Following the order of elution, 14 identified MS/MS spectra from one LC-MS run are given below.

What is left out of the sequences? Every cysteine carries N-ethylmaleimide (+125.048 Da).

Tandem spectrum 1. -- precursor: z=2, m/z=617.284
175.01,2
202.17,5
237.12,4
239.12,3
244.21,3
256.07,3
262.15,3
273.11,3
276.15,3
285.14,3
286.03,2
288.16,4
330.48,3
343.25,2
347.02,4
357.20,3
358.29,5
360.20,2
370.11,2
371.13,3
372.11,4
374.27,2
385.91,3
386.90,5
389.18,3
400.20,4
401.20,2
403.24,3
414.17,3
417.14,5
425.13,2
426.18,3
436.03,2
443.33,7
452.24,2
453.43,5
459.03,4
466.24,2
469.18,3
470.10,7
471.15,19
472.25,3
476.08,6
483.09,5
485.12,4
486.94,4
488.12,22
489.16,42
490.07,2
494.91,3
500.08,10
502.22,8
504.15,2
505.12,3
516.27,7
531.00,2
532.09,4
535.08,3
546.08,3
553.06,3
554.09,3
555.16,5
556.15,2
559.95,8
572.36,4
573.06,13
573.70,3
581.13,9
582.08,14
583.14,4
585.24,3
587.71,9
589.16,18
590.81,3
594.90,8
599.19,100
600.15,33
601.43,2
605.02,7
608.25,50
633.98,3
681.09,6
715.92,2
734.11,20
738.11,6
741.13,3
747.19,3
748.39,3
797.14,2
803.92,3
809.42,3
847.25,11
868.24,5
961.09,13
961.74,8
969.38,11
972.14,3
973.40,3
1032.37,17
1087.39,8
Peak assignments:
| m/z | ion |
|---|---|
| 256.07 | b3-NH3 |
| 273.11 | b3 |
| 276.15 | y2 |
| 347.02 | y3 |
| 370.11 | b4-NH3 |
| 386.90 | b4 |
| 476.08 | y4 |
| 483.09 | b5-NH3 |
| 500.08 | b5 |
| 608.25 | p-H2O²⁺ |
| 734.11 | y6 |
| 741.13 | b7-NH3 |
| 847.25 | y7 |
| 961.09 | y8 |
| 1032.37 | y9 |
| 1087.39 | b10 |
Proposed sequence: NSANLEEEAEK - secure
Molecular formula: C49H80N14O23; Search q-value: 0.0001; Stretches of unproven order: N1-S2

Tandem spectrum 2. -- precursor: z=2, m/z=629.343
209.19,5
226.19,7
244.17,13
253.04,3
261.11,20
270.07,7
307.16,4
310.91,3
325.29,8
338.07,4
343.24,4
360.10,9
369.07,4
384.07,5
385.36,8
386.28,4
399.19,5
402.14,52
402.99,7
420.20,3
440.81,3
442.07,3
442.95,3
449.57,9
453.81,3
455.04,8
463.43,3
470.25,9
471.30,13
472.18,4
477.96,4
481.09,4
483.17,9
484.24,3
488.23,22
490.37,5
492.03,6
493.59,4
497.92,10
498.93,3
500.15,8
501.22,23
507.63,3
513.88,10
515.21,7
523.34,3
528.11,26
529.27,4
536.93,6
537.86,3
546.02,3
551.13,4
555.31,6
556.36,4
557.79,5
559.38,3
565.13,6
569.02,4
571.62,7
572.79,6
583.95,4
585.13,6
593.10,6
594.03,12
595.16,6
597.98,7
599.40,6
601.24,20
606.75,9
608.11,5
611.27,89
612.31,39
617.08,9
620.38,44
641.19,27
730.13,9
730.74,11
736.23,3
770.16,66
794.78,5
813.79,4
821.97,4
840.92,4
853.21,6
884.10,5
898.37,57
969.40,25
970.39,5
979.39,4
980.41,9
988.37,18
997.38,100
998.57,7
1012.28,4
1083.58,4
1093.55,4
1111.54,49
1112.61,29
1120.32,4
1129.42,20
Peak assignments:
| m/z | ion |
|---|---|
| 244.17 | y2-NH3 |
| 253.04 | b2-NH3 |
| 261.11 | y2 |
| 270.07 | b2 |
| 360.10 | y3 |
| 399.19 | b3 |
| 470.25 | y4-H2O |
| 471.30 | y4-NH3 |
| 472.18 | y4-NH3 13C |
| 488.23 | y4 |
| 500.15 | a4 |
| 528.11 | b4 |
| 529.27 | b4 13C |
| 617.08 | y5 |
| 620.38 | p-H2O²⁺ |
| 641.19 | b5 |
| 730.13 | y6 |
| 770.16 | b6 |
| 898.37 | b7 |
| 969.40 | a8 |
| 979.39 | b8-H2O |
| 980.41 | b8-NH3 |
| 988.37 | y8 |
| 997.38 | b8 |
| 998.57 | b8 13C |
| 1093.55 | b9-H2O |
| 1111.54 | b9 |
| 1112.61 | b9 13C |
Proposed sequence: IREEIEQVNK - secure
Molecular formula: C53H92N16O19; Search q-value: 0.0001; Stretches of unproven order: I1-R2

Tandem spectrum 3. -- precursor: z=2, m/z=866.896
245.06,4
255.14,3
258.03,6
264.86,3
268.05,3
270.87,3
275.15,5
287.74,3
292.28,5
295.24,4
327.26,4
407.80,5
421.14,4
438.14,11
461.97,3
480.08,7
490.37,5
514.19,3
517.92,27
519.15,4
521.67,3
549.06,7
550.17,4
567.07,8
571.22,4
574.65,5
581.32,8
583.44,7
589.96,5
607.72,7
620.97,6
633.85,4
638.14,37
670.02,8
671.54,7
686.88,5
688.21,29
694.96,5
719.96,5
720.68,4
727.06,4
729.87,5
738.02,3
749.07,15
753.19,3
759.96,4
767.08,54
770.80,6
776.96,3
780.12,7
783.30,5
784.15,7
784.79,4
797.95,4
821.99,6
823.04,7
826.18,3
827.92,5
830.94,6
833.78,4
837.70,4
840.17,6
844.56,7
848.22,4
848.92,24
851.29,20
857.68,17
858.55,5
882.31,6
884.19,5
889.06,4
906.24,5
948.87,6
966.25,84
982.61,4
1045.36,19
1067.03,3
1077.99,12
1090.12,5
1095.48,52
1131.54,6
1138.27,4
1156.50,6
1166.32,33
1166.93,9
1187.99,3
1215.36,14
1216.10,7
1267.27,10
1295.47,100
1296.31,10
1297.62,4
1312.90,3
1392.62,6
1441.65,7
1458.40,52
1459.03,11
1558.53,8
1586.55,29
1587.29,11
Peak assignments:
| m/z | ion |
|---|---|
| 258.03 | y2-NH3 |
| 270.87 | b2-NH3 |
| 275.15 | y2 |
| 421.14 | y3-NH3 |
| 438.14 | y3 |
| 517.92 | b4 |
| 549.06 | y4-H2O |
| 567.07 | y4 |
| 638.14 | y5 |
| 688.21 | b6 |
| 749.07 | y6-H2O |
| 767.08 | y6 |
| 851.29 | b7 |
| 857.68 | p-H2O²⁺ |
| 882.31 | y7 |
| 966.25 | b8 |
| 1045.36 | y8 |
| 1095.48 | b9 |
| 1166.32 | b10 |
| 1215.36 | y10 |
| 1295.47 | b11 |
| 1296.31 | b11 13C |
| 1458.40 | b12 |
| 1586.55 | b13 |
Proposed sequence: RMTEGIYDEAEYQK - secure
Molecular formula: C74H113N19O27S; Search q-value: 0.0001; Stretches of unproven order: R1-E4, G5-I6

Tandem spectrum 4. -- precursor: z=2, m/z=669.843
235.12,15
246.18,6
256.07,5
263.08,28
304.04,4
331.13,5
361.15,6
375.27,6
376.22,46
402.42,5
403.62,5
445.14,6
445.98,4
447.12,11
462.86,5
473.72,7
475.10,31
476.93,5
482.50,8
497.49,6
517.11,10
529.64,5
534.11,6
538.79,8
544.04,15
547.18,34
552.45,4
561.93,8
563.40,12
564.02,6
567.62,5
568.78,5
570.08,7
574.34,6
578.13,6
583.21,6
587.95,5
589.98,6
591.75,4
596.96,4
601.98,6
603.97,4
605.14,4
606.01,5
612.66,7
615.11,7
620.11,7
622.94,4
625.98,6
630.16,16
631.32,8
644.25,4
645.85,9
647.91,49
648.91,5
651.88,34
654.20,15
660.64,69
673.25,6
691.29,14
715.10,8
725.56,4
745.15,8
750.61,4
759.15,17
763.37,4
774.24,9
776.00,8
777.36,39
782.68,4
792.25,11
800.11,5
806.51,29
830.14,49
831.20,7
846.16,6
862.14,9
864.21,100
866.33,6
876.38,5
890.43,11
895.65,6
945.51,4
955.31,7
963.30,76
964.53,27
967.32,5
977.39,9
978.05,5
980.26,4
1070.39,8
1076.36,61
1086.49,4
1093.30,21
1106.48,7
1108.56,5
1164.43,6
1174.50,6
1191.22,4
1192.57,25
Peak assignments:
| m/z | ion |
|---|---|
| 235.12 | a2 |
| 246.18 | y2 |
| 263.08 | b2 |
| 361.15 | y3 |
| 376.22 | b3 |
| 447.12 | a4 |
| 475.10 | b4 |
| 482.50 | y9²⁺ |
| 534.11 | a5 |
| 538.79 | y10²⁺ |
| 544.04 | b5-H2O |
| 547.18 | y5 |
| 630.16 | y6-H2O |
| 631.32 | y6-H2O 13C |
| 647.91 | y6 |
| 648.91 | y6 13C |
| 660.64 | p-H2O²⁺ |
| 673.25 | b6-H2O |
| 691.29 | b6 |
| 759.15 | y7-H2O |
| 774.24 | b7-H2O |
| 777.36 | y7 |
| 792.25 | b7 |
| 846.16 | y8-H2O |
| 864.21 | y8 |
| 963.30 | y9 |
| 1076.36 | y10 |
| 1093.30 | b10 |
| 1174.50 | b11-H2O |
| 1192.57 | b11 |
Proposed sequence: VYLVSETGEDVK - secure
Molecular formula: C59H95N13O22; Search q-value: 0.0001; Stretches of unproven order: V1-Y2, G8-E9

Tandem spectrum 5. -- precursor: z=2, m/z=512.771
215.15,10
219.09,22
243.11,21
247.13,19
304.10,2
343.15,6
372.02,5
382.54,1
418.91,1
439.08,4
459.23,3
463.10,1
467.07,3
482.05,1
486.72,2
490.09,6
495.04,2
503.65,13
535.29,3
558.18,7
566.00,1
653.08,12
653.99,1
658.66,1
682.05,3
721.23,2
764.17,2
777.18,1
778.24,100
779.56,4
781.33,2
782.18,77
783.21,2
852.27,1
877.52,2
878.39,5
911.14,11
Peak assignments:
| m/z | ion |
|---|---|
| 215.15 | a2 |
| 243.11 | b2 |
| 343.15 | y3 |
| 372.02 | b3 |
| 490.09 | y4 |
| 503.65 | p-H2O²⁺ |
| 535.29 | b4 |
| 653.08 | y5 |
| 653.99 | y5 13C |
| 682.05 | b5 |
| 764.17 | y6-H2O |
| 782.18 | y6 |
| 783.21 | y6 13C |
| 878.39 | b7 |
| 911.14 | y7 |
Proposed sequence: IEEYFPVK - secure
Molecular formula: C50H73N9O14; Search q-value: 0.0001; Stretches of unproven order: P6-V7

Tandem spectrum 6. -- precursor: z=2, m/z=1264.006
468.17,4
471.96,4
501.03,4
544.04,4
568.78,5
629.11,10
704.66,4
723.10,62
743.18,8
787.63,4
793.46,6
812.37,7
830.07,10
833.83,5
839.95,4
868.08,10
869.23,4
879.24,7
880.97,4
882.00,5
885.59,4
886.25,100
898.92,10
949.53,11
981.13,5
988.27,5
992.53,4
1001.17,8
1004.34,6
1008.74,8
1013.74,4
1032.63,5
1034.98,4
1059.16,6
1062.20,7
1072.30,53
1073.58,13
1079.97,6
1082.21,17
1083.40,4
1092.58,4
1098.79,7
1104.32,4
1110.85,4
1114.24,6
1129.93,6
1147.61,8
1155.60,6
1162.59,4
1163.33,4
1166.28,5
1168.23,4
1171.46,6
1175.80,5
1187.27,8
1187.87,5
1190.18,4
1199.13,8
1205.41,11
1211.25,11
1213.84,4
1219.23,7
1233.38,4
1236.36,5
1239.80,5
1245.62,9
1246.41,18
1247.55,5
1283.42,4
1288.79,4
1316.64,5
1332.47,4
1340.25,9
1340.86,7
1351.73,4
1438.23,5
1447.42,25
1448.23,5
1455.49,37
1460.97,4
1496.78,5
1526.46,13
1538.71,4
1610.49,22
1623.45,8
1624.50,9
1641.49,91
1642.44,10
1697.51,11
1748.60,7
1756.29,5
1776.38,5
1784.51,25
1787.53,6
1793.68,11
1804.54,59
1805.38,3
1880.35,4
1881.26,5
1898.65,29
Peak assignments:
| m/z | ion |
|---|---|
| 501.03 | b4 |
| 629.11 | b5 |
| 723.10 | y7 |
| 743.18 | b6 |
| 830.07 | b7 |
| 886.25 | y8 |
| 1001.17 | y9 |
| 1013.74 | y18²⁺ |
| 1062.20 | b9-H2O |
| 1072.30 | y10 |
| 1082.21 | y19²⁺ |
| 1187.27 | y11 |
| 1211.25 | b10 |
| 1340.25 | b11 |
| 1447.42 | y13 |
| 1448.23 | y13 13C |
| 1455.49 | b12 |
| 1526.46 | b13 |
| 1610.49 | y14 |
| 1623.45 | b14-H2O |
| 1624.50 | b14-NH3 |
| 1641.49 | b14 |
| 1642.44 | b14 13C |
| 1697.51 | y15 |
| 1784.51 | y16 |
| 1787.53 | b15-NH3 |
| 1804.54 | b15 |
| 1805.38 | b15 13C |
| 1898.65 | y17 |
Proposed sequence: (ac)-SSFHQNSSYMEDADYPGYSGSR - secure
Molecular formula: C107H147N29O41S; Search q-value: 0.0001; Source protein: Transmembrane channel-like protein 5 (Tmc5, Q32NZ6); Location: 2-23; Stretches of unproven order: S1-F3, P16-R22

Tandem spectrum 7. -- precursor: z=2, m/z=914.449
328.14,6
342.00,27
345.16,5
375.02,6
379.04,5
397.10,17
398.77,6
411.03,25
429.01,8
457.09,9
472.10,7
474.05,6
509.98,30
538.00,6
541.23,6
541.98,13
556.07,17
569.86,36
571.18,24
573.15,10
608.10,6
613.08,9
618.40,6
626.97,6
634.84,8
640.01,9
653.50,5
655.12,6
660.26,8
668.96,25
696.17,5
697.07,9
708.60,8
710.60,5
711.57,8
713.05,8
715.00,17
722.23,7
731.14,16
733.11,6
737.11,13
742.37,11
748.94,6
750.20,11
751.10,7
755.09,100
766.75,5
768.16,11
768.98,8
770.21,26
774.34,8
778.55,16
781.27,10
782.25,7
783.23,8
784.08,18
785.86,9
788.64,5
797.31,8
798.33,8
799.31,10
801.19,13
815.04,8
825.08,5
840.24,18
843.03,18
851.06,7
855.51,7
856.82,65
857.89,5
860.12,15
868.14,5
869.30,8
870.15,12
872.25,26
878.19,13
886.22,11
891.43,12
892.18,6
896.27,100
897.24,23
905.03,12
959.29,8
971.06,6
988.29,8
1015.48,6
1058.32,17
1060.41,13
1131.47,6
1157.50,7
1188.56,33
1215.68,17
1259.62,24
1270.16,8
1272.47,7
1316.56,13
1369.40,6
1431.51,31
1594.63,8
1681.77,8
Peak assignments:
| m/z | ion |
|---|---|
| 379.04 | y3-H2O |
| 397.10 | y3 |
| 613.08 | y5 |
| 742.37 | a7 |
| 750.20 | y13²⁺ |
| 770.21 | b7 |
| 840.24 | y7 |
| 856.82 | y15²⁺ |
| 988.29 | b9 |
| 1058.32 | y9 |
| 1157.50 | y10 |
| 1316.56 | b12 |
| 1369.40 | y12-NH3 |
| 1431.51 | b13 |
| 1594.63 | b14 |
| 1681.77 | b15 |
Proposed sequence: DRGITQVSMNLTDYSK - secure
Molecular formula: C76H126N22O28S; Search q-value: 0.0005; Stretches of unproven order: R2-G3, I4-Q6, S8-M9, N10-L11

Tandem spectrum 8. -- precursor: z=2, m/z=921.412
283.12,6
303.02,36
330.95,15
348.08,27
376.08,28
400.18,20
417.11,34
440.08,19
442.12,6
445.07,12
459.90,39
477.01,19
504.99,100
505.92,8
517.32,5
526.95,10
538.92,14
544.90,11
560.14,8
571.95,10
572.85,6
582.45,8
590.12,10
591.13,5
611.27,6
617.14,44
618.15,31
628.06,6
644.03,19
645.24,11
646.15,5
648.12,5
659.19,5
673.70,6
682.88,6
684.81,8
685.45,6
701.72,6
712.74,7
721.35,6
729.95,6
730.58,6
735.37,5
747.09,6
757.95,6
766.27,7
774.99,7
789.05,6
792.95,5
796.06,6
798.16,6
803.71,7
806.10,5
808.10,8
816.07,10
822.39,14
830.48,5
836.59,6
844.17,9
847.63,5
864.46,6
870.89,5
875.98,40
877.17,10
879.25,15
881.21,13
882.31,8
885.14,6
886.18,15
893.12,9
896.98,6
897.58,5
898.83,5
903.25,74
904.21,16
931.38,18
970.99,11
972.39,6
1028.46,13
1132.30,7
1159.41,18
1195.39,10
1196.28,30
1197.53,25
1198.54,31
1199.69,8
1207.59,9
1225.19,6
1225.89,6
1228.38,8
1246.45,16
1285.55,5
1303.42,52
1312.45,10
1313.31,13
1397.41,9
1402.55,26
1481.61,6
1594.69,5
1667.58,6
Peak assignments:
| m/z | ion |
|---|---|
| 283.12 | a2 |
| 440.08 | b3 |
| 445.07 | y4 |
| 560.14 | y5 |
| 617.14 | y6 |
| 701.72 | y13²⁺ |
| 766.27 | y14²⁺ |
| 893.12 | b7-H2O |
| 931.38 | y9 |
| 1159.41 | y10 |
| 1228.38 | y11-H2O |
| 1246.45 | y11 |
| 1285.55 | y12-H2O |
| 1303.42 | y12 |
| 1397.41 | b12 |
| 1402.55 | y13 |
| 1667.58 | b15 |
Proposed sequence: YFEVGSCSNLGDAQAR - secure
Molecular formula: C78H116N22O28S; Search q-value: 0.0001; Stretches of unproven order: Y1-F2, S8-L10, A13-A15

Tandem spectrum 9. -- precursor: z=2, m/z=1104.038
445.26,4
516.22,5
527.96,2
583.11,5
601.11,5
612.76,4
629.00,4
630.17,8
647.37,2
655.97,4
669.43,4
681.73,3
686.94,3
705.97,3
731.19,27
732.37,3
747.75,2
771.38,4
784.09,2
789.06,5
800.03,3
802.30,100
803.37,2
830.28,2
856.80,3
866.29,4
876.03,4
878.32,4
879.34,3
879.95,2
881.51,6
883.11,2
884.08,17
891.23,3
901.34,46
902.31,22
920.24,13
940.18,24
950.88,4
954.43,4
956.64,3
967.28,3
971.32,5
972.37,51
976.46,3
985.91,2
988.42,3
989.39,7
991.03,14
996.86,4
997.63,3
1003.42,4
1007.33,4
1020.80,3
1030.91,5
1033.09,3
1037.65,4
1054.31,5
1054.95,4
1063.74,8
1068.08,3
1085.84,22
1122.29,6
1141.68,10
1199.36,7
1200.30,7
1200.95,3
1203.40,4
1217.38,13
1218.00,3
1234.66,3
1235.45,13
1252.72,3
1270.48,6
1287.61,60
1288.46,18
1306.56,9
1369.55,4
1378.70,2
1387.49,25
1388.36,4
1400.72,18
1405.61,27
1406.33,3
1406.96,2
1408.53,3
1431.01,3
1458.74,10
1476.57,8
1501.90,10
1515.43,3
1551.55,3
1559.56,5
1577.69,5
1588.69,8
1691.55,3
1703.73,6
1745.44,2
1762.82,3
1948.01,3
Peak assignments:
| m/z | ion |
|---|---|
| 445.26 | y4 |
| 516.22 | y5 |
| 601.11 | b6-H2O |
| 630.17 | y6 |
| 731.19 | y7 |
| 732.37 | y7 13C |
| 789.06 | b8-H2O |
| 802.30 | y8 |
| 803.37 | y8 13C |
| 901.34 | y9 |
| 920.24 | b9 |
| 954.43 | y10-H2O |
| 972.37 | y10 |
| 989.39 | b10-H2O |
| 1007.33 | b10 |
| 1122.29 | b11 |
| 1217.38 | b12-H2O |
| 1235.45 | b12 |
| 1270.48 | y13-NH3 |
| 1287.61 | y13 |
| 1306.56 | b13 |
| 1387.49 | b14-H2O |
| 1388.36 | b14-H2O 13C |
| 1400.72 | y14 |
| 1405.61 | b14 |
| 1458.74 | b15-H2O |
| 1476.57 | b15 |
| 1501.90 | y15 |
| 1559.56 | b16-H2O |
| 1577.69 | b16 |
| 1588.69 | y16 |
| 1691.55 | b17 |
| 1703.73 | y17 |
| 1762.82 | b18 |
Proposed sequence: SGETEDSTISDIAVATNAGQIK - secure
Molecular formula: C90H151N25O39; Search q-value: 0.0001; Stretches of unproven order: S1-E5, G19-K22

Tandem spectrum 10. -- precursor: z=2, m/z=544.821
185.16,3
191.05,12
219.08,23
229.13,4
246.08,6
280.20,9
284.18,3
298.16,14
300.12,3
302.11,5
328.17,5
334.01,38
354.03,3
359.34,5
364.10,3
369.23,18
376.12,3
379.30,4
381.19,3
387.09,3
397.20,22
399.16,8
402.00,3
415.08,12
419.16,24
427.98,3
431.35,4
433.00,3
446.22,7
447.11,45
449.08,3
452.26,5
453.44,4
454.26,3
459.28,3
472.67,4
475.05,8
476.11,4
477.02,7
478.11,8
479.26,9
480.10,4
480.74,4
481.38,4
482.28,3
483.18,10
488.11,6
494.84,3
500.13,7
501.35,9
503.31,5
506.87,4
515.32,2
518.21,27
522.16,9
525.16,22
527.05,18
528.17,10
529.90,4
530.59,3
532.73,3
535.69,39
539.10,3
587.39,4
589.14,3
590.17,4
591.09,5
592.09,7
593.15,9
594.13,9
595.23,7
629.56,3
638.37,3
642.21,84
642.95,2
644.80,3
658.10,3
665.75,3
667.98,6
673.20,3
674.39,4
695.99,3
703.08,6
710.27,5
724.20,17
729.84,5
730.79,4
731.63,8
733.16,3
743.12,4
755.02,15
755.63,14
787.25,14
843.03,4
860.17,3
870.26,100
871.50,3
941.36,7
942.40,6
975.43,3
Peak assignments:
| m/z | ion |
|---|---|
| 191.05 | a2 |
| 219.08 | b2 |
| 246.08 | y2 |
| 334.01 | b3 |
| 419.16 | a4 |
| 446.22 | y4 |
| 447.11 | b4 |
| 518.21 | a5 |
| 525.16 | y5-H2O |
| 535.69 | p-H2O²⁺ |
| 642.21 | y6 |
| 755.63 | y7 |
| 870.26 | y8 |
| 941.36 | y9 |
Proposed sequence: FADLVPSIVK - secure
Molecular formula: C52H85N11O14; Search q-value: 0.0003; Stretches of unproven order: V5-P6, S7-I8, V9-K10

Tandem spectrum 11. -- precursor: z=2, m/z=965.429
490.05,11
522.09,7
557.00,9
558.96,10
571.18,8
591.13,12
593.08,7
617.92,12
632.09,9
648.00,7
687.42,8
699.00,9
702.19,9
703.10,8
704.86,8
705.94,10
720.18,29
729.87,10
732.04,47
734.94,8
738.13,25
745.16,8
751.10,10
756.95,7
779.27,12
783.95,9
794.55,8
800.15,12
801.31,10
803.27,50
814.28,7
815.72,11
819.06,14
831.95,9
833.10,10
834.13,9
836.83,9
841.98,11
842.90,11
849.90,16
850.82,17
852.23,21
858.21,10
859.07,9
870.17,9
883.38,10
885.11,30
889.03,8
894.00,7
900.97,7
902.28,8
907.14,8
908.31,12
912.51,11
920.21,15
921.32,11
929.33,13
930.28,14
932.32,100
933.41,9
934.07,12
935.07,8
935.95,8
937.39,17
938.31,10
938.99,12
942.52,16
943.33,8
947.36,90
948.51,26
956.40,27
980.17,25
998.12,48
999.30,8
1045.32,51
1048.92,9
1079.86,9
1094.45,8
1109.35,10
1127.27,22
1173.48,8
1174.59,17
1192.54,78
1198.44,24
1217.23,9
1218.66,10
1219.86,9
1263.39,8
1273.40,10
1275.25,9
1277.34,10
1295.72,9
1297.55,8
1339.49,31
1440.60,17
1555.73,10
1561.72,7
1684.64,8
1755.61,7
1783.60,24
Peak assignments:
| m/z | ion |
|---|---|
| 490.05 | b4 or y4 |
| 591.13 | b5 |
| 720.18 | b6-H2O |
| 732.04 | y6 |
| 738.13 | b6 |
| 803.27 | y7 |
| 885.11 | b7 |
| 932.32 | y8 |
| 933.41 | y8 13C |
| 956.40 | p-H2O²⁺ |
| 998.12 | b8 |
| 999.30 | b8 13C |
| 1045.32 | y9 |
| 1109.35 | b9-H2O |
| 1127.27 | b9 |
| 1192.54 | y10 |
| 1198.44 | b10 |
| 1339.49 | y11 |
| 1440.60 | y12 or b12 |
| 1555.73 | y13 |
| 1684.64 | b14 |
| 1755.61 | a15 |
| 1783.60 | b15 |
Proposed sequence: DMQDTFFIEANQEDVK - secure
Molecular formula: C83H124N20O31S; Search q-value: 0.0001; Stretches of unproven order: D1-Q3, D4-T5, N11-D14

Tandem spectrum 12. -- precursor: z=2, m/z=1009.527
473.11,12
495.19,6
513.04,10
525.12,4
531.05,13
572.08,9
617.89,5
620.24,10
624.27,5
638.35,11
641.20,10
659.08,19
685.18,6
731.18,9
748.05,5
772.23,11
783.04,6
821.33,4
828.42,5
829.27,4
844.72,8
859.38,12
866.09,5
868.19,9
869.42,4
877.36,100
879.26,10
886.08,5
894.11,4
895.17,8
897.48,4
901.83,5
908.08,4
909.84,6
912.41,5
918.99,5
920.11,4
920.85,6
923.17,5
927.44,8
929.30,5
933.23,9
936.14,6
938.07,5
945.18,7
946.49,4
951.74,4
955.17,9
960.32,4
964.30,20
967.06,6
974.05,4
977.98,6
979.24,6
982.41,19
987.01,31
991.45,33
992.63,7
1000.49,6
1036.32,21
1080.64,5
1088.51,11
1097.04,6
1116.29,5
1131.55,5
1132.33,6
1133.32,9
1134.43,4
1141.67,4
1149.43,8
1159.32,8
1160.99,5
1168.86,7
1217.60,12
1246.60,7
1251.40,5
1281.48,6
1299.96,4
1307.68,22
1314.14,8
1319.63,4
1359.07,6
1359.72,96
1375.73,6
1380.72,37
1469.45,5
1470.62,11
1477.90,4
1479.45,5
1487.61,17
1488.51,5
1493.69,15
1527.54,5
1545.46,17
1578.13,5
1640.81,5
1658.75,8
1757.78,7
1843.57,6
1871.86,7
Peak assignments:
| m/z | ion |
|---|---|
| 473.11 | y4 |
| 525.12 | b4 |
| 572.08 | y5 |
| 620.24 | b5-H2O |
| 638.35 | b5 |
| 685.18 | y6 |
| 772.23 | y7 |
| 859.38 | y8 |
| 877.36 | y15²⁺ |
| 912.41 | b7-H2O |
| 1088.51 | y10 |
| 1159.32 | b9 |
| 1217.60 | y11 |
| 1246.60 | b10 |
| 1380.72 | y12 |
| 1493.69 | y13 |
| 1527.54 | b13-H2O |
| 1545.46 | b13 |
| 1640.81 | b14-H2O |
| 1658.75 | b14 |
| 1757.78 | b15 |
| 1871.86 | b16 |
Proposed sequence: YTPYIYETQSSIVLVNK - secure
Molecular formula: C94H144N20O29; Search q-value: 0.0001; Stretches of unproven order: Y1-T2, P3-Y4, T8-Q9

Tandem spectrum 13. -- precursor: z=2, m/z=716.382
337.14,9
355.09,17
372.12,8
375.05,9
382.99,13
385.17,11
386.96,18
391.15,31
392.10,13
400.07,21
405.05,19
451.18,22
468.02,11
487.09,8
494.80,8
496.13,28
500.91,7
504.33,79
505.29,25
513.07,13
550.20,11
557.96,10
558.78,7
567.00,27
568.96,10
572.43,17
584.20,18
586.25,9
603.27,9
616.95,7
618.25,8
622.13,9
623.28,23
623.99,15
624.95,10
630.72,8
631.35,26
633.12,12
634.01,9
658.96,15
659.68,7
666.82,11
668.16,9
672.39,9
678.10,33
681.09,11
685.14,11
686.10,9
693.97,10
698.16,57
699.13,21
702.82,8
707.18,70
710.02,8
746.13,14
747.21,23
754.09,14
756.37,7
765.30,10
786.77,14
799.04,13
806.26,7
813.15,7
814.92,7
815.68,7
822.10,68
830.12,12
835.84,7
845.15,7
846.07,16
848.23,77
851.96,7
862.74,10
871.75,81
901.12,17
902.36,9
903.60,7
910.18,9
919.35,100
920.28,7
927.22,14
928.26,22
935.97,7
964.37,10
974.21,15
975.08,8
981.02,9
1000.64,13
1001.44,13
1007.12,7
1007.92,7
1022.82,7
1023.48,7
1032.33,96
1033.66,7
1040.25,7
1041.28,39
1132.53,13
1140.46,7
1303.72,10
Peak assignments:
| m/z | ion |
|---|---|
| 372.12 | a4 |
| 382.99 | b4-NH3 |
| 400.07 | b4 |
| 451.18 | y3 |
| 496.13 | b5-NH3 |
| 513.07 | b5 |
| 550.20 | y4 |
| 584.20 | b6 |
| 623.28 | b7-H2O |
| 678.10 | y5 |
| 707.18 | p-H2O²⁺ |
| 754.09 | b8 |
| 848.23 | y7 |
| 919.35 | y8 |
| 920.28 | y8 13C |
| 964.37 | b10-NH3 |
| 1032.33 | y9 |
| 1303.72 | y12 |
Proposed sequence: QDGVIAGLQVFER - secure
Molecular formula: C63H102N18O20; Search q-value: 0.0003; Stretches of unproven order: D2-V4, G7-L8, F11-R13

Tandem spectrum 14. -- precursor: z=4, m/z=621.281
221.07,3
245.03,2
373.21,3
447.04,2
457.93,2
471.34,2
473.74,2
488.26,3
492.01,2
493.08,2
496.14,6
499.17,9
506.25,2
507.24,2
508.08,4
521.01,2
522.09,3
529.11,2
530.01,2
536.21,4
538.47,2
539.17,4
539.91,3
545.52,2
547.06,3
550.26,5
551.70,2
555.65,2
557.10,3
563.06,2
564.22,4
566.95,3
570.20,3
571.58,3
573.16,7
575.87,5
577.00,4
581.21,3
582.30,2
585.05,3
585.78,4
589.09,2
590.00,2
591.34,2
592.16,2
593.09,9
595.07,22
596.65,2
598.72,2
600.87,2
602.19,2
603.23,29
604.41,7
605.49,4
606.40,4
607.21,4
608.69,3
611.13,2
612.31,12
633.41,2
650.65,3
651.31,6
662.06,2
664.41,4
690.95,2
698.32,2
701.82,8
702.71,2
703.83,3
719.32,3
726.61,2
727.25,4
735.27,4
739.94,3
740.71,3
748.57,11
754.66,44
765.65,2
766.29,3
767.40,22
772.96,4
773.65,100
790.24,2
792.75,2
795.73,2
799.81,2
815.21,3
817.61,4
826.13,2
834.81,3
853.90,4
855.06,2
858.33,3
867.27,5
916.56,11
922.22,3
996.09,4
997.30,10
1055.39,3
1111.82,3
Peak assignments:
| m/z | ion |
|---|---|
| 221.07 | b2 |
| 373.21 | y3 |
| 488.26 | y4 |
| 499.17 | y8²⁺ |
| 651.31 | y5 |
| 754.66 | y18³⁺ |
| 766.29 | y6 |
| 773.65 | y19³⁺ |
| 867.27 | y7 |
| 916.56 | b15²⁺ |
Proposed sequence: YGGTLFHCVHMDETDYDILK - secure
Molecular formula: C111H160N26O35S2; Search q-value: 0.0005; Stretches of unproven order: G3-D12, I18-K20

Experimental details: Protease used: trypsin. Data were collected with CID fragmentation on Orbitrap Fusion Lumos. Low-resolution MS/MS; allow 0.5 m/z on fragment masses.